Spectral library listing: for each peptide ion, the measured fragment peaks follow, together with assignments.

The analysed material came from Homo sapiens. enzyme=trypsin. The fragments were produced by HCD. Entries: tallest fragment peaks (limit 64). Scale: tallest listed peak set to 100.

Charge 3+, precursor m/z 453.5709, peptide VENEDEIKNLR
129.102	23	?
169.133	4	?
171.150	15	?
175.120	34	y1
181.061	4	?
183.113	7	?
197.130	4	?
199.071	8	?
199.144	5	?
201.106	4	?
201.124	80	a2
216.098	20	EN-CO internal
226.082	23	EN-H2O internal
227.067	7	ED-H2O internal
229.118	39	b2
242.187	5	IK internal
244.094	25	EN internal
245.077	18	ED internal
288.204	18	y2
295.012	4	?
322.216	6	y5²⁺
335.208	6	?
338.884	42	?
346.660	4	?
349.838	4	?
355.125	7	?
356.893	62	?
358.877	6	?
359.117	5	?
369.122	6	?
374.904	92	?
377.733	22	y6-H2O²⁺
385.219	5	y3-NH3
402.247	64	y3
411.171	5	?
413.265	5	?
434.871	4	?
435.222	5	?
444.250	32	y7²⁺
463.229	4	?
464.969	7	?
465.952	7	?
470.152	7	?
488.162	8	ENED internal
499.768	25	y8-H2O²⁺
508.772	26	y8²⁺
513.765	5	?
530.342	73	y4
548.281	9	?
557.278	13	y9-NH3²⁺
557.783	17	y9-NH3²⁺ iso1
562.020	4	?
565.795	100	y9²⁺
577.336	5	?
617.214	6	?
621.312	88	y10-H2O²⁺
630.317	61	y10²⁺
643.429	44	y5
692.353	14	?
708.359	19	?
754.452	6	y6-H2O
772.468	39	y6
887.497	54	y7
1017.539	7	?
Estimated confidence: 99%

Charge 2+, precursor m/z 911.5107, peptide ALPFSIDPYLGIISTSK
102.056	7	?
110.072	12	?
120.082	31	imm F
129.103	16	y1-H2O
130.066	14	?
130.087	11	y1-NH3
136.077	14	imm Y
140.072	7	?
147.114	20	y1
157.134	26	a2
159.092	10	?
171.077	6	?
173.129	17	SI-CO internal
183.150	10	LP-CO internal
185.094	8	DP-CO internal
185.129	10	b2
201.124	11	SI internal
211.145	10	LP internal
212.104	12	?
213.088	7	DP internal
217.135	74	PF-CO internal
227.105	9	?
230.115	10	?
234.146	11	y2
235.108	7	FS internal
245.130	57	PF internal
282.182	13	b3
314.151	28	PFS-H2O internal
332.162	51	PFS internal
335.195	8	y3
399.239	7	?
413.206	9	SIDP internal
417.254	8	?
422.227	20	y4
427.236	15	?
445.250	10	LPFS internal
463.222	8	FSID internal
498.275	7	b5-H2O
516.284	6	b5
535.312	17	y5
542.265	6	?
544.315	7	PYLGI internal
560.274	69	PFSID internal
705.418	23	y7
810.438	7	y15-H2O²⁺
810.947	9	?
818.506	8	y8
819.443	53	y15²⁺
848.398	9	?
906.807	9	?
907.134	11	?
981.567	7	y9
995.476	15	?
1060.048	19	?
1070.562	8	?
1071.578	8	?
1078.619	100	y10
1179.602	7	?
1193.646	53	y11
1204.614	9	?
1306.727	16	y12
1320.717	7	?
1393.762	34	y13
1540.824	9	y14
Estimated confidence: 99%